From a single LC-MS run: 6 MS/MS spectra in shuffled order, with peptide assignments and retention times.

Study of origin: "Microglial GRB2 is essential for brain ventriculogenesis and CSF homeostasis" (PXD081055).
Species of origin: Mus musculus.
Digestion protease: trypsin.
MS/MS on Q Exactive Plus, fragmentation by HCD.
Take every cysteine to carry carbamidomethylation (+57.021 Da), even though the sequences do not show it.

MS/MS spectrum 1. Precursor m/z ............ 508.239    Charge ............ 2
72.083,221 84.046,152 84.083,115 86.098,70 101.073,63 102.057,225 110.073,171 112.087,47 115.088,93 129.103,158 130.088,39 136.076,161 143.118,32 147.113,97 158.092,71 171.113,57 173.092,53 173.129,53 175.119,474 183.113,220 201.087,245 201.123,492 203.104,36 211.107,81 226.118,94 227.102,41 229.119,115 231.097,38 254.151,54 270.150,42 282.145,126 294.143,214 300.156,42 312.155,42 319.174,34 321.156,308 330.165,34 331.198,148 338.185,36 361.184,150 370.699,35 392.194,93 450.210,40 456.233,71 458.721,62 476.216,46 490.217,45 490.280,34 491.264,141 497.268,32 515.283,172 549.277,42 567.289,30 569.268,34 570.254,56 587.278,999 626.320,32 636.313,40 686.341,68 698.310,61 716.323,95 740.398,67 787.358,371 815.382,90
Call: EVAEPEGER, probability 0.99
Peaks accounted for:
72.083,221(immonium V) 84.046,152(?) 84.083,115(?) 86.098,70(?) 101.073,63(?) 102.057,225(a1) 110.073,171(?) 112.087,47(immonium R-NH3) 115.088,93(?) 129.103,158(?) 130.088,39(?) 136.076,161(?) 143.118,32(internal-VA-CO) 147.113,97(?) 158.092,71(y1-NH3) 171.113,57(internal-VA) 173.092,53(internal-AE-CO) 173.129,53(?) 175.119,474(y1) 183.113,220(?) 201.087,245(internal-AE) 201.123,492(a2) 203.104,36(?) 211.107,81(b2-H2O) 226.118,94(?) 227.102,41(internal-EP) 229.119,115(b2) 231.097,38(?) 254.151,54(?) 270.150,42(?) 282.145,126(b3-H2O) 294.143,214(y5^2) 300.156,42(b3) 312.155,42(?) 319.174,34(?) 321.156,308(?) 330.165,34(?) 331.198,148(?) 338.185,36(?) 361.184,150(y3) 370.699,35(?) 392.194,93(?) 450.210,40(?) 456.233,71(?) 458.721,62(?) 476.216,46(?) 490.217,45(?) 490.280,34(?) 491.264,141(?) 497.268,32(?) 515.283,172(?) 549.277,42(?) 567.289,30(?) 569.268,34(y5-H2O) 570.254,56(y5-NH3) 587.278,999(y5) 626.320,32(?) 636.313,40(?) 686.341,68(?) 698.310,61(y6-H2O) 716.323,95(y6) 740.398,67(?) 787.358,371(y7) 815.382,90(?)
Probably co-isolated: GAHTTVSQPQPSPSK, charge 3, m/z 507.93; its peaks: y1 147.113, y3 331.198, y5 515.283, b6 567.289, y7 740.398
tR = 20.1 min

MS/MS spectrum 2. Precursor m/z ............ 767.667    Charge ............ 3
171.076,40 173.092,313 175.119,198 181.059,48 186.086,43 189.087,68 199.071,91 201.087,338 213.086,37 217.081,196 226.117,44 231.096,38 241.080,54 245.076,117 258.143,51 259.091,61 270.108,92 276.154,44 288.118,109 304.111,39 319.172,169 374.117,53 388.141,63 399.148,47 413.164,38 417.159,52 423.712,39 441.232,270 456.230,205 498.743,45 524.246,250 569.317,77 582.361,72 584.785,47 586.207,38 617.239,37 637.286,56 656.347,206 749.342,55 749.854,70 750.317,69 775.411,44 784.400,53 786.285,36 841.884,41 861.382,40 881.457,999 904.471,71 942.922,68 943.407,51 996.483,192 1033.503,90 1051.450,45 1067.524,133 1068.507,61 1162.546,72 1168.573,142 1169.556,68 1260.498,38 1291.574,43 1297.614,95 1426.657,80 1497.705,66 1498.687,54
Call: AESESDGQAEETADPQSLHSGR, probability 0.99
Peaks accounted for:
171.076,40(?) 173.092,313(a2) 175.119,198(y1) 181.059,48(?) 186.086,43(internal-GQ) 189.087,68(internal-ES-CO) 199.071,91(internal-ES-H2O) 201.087,338(b2) 213.086,37(internal-DP) 217.081,196(internal-ES) 226.117,44(internal-PQ) 231.096,38(internal-ET) 241.080,54(internal-EE-H2O) 245.076,117(?) 258.143,51(?) 259.091,61(internal-EE) 270.108,92(b3-H2O) 276.154,44(y5-H2O^2) 288.118,109(b3) 304.111,39(internal-SES) 319.172,169(y3) 374.117,53(?) 388.141,63(?) 399.148,47(b4-H2O) 413.164,38(?) 417.159,52(b4) 423.712,39(?) 441.232,270(y8^2) 456.230,205(y4) 498.743,45(y9^2) 524.246,250(?) 569.317,77(y5) 582.361,72(?) 584.785,47(y11^2) 586.207,38(?) 617.239,37(?) 637.286,56(?) 656.347,206(y6) 749.342,55(y14^2) 749.854,70(?) 750.317,69(?) 775.411,44(?) 784.400,53(y7) 786.285,36(b8-H2O) 841.884,41(y16^2) 861.382,40(?) 881.457,999(y8) 904.471,71(?) 942.922,68(y18^2) 943.407,51(?) 996.483,192(y9) 1033.503,90(?) 1051.450,45(?) 1067.524,133(y10) 1068.507,61(?) 1162.546,72(?) 1168.573,142(y11) 1169.556,68(?) 1260.498,38(?) 1291.574,43(?) 1297.614,95(y12) 1426.657,80(y13) 1497.705,66(y14) 1498.687,54(?)
tR = 33.4 min

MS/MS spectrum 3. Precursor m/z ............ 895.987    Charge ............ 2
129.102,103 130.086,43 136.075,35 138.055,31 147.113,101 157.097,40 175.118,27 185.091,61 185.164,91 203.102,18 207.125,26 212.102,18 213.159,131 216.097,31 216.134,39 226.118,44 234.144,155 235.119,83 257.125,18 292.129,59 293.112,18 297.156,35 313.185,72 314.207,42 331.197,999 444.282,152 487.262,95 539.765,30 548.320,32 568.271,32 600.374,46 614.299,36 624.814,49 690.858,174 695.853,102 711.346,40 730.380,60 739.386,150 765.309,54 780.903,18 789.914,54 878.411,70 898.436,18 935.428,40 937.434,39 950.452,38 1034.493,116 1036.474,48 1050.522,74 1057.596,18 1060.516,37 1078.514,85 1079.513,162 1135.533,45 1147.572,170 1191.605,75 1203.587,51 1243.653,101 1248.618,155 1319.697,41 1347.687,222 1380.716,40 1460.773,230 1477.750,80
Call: LVTPHGESEQIGVIPSK, probability 0.99
Peaks accounted for:
129.102,103(y1-H2O) 130.086,43(y1-NH3) 136.075,35(?) 138.055,31(?) 147.113,101(y1) 157.097,40(internal-GV) 175.118,27(?) 185.091,61(internal-PS) 185.164,91(a2) 203.102,18(?) 207.125,26(internal-PH-CO) 212.102,18(?) 213.159,131(b2) 216.097,31(?) 216.134,39(y2-H2O) 226.118,44(?) 234.144,155(y2) 235.119,83(internal-PH) 257.125,18(?) 292.129,59(?) 293.112,18(?) 297.156,35(?) 313.185,72(y3-H2O) 314.207,42(b3) 331.197,999(y3) 444.282,152(y4) 487.262,95(?) 539.765,30(b10^2) 548.320,32(b5) 568.271,32(?) 600.374,46(y6) 614.299,36(?) 624.814,49(b12^2) 690.858,174(y13^2) 695.853,102(?) 711.346,40(?) 730.380,60(y14-H2O^2) 739.386,150(y14^2) 765.309,54(?) 780.903,18(y15-H2O^2) 789.914,54(y15^2) 878.411,70(?) 898.436,18(?) 935.428,40(?) 937.434,39(?) 950.452,38(b9) 1034.493,116(?) 1036.474,48(?) 1050.522,74(a10) 1057.596,18(y10) 1060.516,37(b10-H2O) 1078.514,85(b10) 1079.513,162(?) 1135.533,45(?) 1147.572,170(?) 1191.605,75(b11) 1203.587,51(?) 1243.653,101(y12) 1248.618,155(b12) 1319.697,41(a13) 1347.687,222(b13) 1380.716,40(y13) 1460.773,230(b14) 1477.750,80(y14)
tR = 68.2 min

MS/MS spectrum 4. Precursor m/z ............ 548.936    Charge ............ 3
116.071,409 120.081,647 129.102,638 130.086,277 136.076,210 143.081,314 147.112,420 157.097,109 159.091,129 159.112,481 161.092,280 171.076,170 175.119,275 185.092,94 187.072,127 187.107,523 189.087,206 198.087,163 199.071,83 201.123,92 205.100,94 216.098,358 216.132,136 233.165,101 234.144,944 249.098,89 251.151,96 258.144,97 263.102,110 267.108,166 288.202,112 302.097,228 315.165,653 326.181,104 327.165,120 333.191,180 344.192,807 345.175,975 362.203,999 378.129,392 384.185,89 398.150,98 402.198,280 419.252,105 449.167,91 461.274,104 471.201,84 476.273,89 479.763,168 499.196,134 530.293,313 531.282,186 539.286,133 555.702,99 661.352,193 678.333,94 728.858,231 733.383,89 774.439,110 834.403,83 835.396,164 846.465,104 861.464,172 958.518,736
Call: STTMEHPSLGQLSEK, probability 0.98
Peaks accounted for:
116.071,409(?) 120.081,647(?) 129.102,638(y1-H2O) 130.086,277(y1-NH3) 136.076,210(?) 143.081,314(?) 147.112,420(y1) 157.097,109(?) 159.091,129(?) 159.112,481(?) 161.092,280(a2) 171.076,170(b2-H2O) 175.119,275(?) 185.092,94(?) 187.072,127(?) 187.107,523(?) 189.087,206(b2) 198.087,163(?) 199.071,83(?) 201.123,92(?) 205.100,94(?) 216.098,358(?) 216.132,136(?) 233.165,101(?) 234.144,944(?) 249.098,89(?) 251.151,96(?) 258.144,97(y2-H2O) 263.102,110(?) 267.108,166(?) 288.202,112(?) 302.097,228(?) 315.165,653(?) 326.181,104(?) 327.165,120(?) 333.191,180(?) 344.192,807(?) 345.175,975(y3-H2O) 362.203,999(?) 378.129,392(?) 384.185,89(?) 398.150,98(internal-MEH) 402.198,280(?) 419.252,105(?) 449.167,91(?) 461.274,104(?) 471.201,84(?) 476.273,89(y4) 479.763,168(y9^2) 499.196,134(internal-TMEH) 530.293,313(?) 531.282,186(?) 539.286,133(y10-H2O^2) 555.702,99(?) 661.352,193(y6) 678.333,94(y12^2) 728.858,231(y13^2) 733.383,89(?) 774.439,110(y7) 834.403,83(?) 835.396,164(?) 846.465,104(?) 861.464,172(y8) 958.518,736(y9)
tR = 59.4 min

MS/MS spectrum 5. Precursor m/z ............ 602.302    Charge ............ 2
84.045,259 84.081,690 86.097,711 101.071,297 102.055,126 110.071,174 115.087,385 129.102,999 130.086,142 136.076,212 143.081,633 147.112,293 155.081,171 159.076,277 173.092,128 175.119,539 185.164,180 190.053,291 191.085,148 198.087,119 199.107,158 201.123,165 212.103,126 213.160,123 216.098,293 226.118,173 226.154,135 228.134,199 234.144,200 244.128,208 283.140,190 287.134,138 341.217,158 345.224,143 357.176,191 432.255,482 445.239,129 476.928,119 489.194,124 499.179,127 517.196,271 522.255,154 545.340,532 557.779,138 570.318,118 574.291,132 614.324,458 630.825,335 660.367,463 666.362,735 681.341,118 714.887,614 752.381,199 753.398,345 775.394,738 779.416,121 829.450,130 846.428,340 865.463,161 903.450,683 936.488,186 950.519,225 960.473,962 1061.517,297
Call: AATGGADDLSAVR, probability 0.99
Peaks accounted for:
84.045,259(?) 84.081,690(?) 86.097,711(immonium L/I) 101.071,297(?) 102.055,126(?) 110.071,174(?) 115.087,385(a2) 129.102,999(?) 130.086,142(?) 136.076,212(?) 143.081,633(b2) 147.112,293(?) 155.081,171(internal-AT-H2O) 159.076,277(internal-TG) 173.092,128(internal-AT) 175.119,539(y1) 185.164,180(?) 190.053,291(?) 191.085,148(?) 198.087,119(internal-TGG-H2O) 199.107,158(?) 201.123,165(internal-LS) 212.103,126(?) 213.160,123(?) 216.098,293(internal-TGG) 226.118,173(b3-H2O) 226.154,135(?) 228.134,199(?) 234.144,200(?) 244.128,208(b3) 283.140,190(b4-H2O) 287.134,138(internal-ATGG) 341.217,158(?) 345.224,143(y3) 357.176,191(?) 432.255,482(y4) 445.239,129(?) 476.928,119(?) 489.194,124(?) 499.179,127(?) 517.196,271(?) 522.255,154(y11-H2O^2) 545.340,532(y5) 557.779,138(y12-H2O^2) 570.318,118(?) 574.291,132(?) 614.324,458(?) 630.825,335(?) 660.367,463(y6) 666.362,735(?) 681.341,118(?) 714.887,614(?) 752.381,199(?) 753.398,345(?) 775.394,738(y7) 779.416,121(?) 829.450,130(?) 846.428,340(y8) 865.463,161(?) 903.450,683(y9) 936.488,186(?) 950.519,225(?) 960.473,962(y10) 1061.517,297(y11)
tR = 42.2 min

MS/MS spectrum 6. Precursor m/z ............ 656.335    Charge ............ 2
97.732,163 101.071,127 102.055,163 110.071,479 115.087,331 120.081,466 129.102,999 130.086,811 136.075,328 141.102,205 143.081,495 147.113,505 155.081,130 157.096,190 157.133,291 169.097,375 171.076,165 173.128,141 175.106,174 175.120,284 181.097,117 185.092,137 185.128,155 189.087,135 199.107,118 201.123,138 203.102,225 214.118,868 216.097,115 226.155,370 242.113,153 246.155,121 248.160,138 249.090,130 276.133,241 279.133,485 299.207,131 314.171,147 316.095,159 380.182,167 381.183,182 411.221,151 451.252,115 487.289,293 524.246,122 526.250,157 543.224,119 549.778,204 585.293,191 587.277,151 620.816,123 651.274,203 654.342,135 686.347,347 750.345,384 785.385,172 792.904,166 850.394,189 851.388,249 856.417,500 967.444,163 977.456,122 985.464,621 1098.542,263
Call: AAALEAMKDYTK, probability 0.99
Peaks accounted for:
97.732,163(?) 101.071,127(?) 102.055,163(immonium E) 110.071,479(?) 115.087,331(a2) 120.081,466(?) 129.102,999(y1-H2O) 130.086,811(y1-NH3) 136.075,328(immonium Y) 141.102,205(?) 143.081,495(b2) 147.113,505(y1) 155.081,130(?) 157.096,190(?) 157.133,291(?) 169.097,375(?) 171.076,165(?) 173.128,141(?) 175.106,174(?) 175.120,284(?) 181.097,117(?) 185.092,137(?) 185.128,155(?) 189.087,135(?) 199.107,118(?) 201.123,138(?) 203.102,225(?) 214.118,868(b3) 216.097,115(?) 226.155,370(?) 242.113,153(?) 246.155,121(?) 248.160,138(y2) 249.090,130(?) 276.133,241(?) 279.133,485(?) 299.207,131(?) 314.171,147(internal-ALE) 316.095,159(?) 380.182,167(?) 381.183,182(?) 411.221,151(y3) 451.252,115(?) 487.289,293(?) 524.246,122(b10-NH3^2) 526.250,157(y4) 543.224,119(?) 549.778,204(y9^2) 585.293,191(y10^2) 587.277,151(?) 620.816,123(y11^2) 651.274,203(?) 654.342,135(y5) 686.347,347(?) 750.345,384(?) 785.385,172(y6) 792.904,166(?) 850.394,189(?) 851.388,249(?) 856.417,500(y7) 967.444,163(y8-H2O) 977.456,122(?) 985.464,621(y8) 1098.542,263(y9)
tR = 57.9 min